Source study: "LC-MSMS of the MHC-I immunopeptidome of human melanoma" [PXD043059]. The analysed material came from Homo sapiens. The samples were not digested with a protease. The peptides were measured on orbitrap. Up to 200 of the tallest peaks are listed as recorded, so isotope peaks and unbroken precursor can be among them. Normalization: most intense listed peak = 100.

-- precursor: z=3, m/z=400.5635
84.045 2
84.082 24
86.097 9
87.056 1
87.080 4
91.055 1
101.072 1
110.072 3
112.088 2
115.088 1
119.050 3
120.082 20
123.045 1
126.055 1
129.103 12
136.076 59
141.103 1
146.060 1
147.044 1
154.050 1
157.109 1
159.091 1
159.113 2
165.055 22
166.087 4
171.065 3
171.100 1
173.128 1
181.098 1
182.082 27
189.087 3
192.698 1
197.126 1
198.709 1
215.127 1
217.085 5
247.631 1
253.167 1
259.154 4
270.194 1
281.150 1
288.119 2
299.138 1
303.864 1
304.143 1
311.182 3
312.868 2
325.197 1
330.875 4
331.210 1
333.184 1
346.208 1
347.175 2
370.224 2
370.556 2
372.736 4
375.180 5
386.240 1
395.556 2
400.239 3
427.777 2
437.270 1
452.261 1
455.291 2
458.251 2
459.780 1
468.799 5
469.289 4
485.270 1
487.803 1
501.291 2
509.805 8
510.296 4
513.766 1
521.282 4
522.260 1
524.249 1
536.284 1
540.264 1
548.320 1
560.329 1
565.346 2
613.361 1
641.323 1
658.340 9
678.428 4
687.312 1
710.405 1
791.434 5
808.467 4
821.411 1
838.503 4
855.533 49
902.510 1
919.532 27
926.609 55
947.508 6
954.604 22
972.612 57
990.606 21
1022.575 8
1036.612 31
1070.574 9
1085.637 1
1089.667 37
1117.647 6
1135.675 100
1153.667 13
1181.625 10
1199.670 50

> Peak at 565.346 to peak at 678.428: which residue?
Difference 113.082, in line with leucine or isoleucine (L/I) (residue mass 113.084).

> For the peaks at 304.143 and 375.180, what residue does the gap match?
The peaks are 71.037 apart, matching alanine (A) with residue mass 71.037.

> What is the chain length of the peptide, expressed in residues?
Length: 9 residues.

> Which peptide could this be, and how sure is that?
RM[Oxidation]AFLRKVY - almost certain, 99%

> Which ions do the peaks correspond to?
84.082 [Imm-K-NH3]; 86.097 [Imm-L/I]; 112.088 [Imm-R-NH3]; 120.082 [Imm-F]; 136.076 [Imm-Y]; 182.082 [y1]; 281.150 [y2]; 304.143 [b2]; 311.182 [b3-CH4SO]; 375.180 [b3]; 458.251 [b4-CH4SO]; 501.291 [b8-NH3++]; 509.805 [b8++]; 548.320 [y4-NH3]; 565.346 [y4]; 678.428 [y5]; 791.434 [b6]; 808.467 [y6-NH3]; 855.533 [b7-CH4SO]; 902.510 [b7-NH3]; 919.532 [b7]; 954.604 [b8-CH4SO]; 1199.670 [p]

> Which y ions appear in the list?
y1, y2, y4 and y5.

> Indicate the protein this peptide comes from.
Protein lifeguard 4 (TMBIM4, Q9HC24), residues 31 to 39.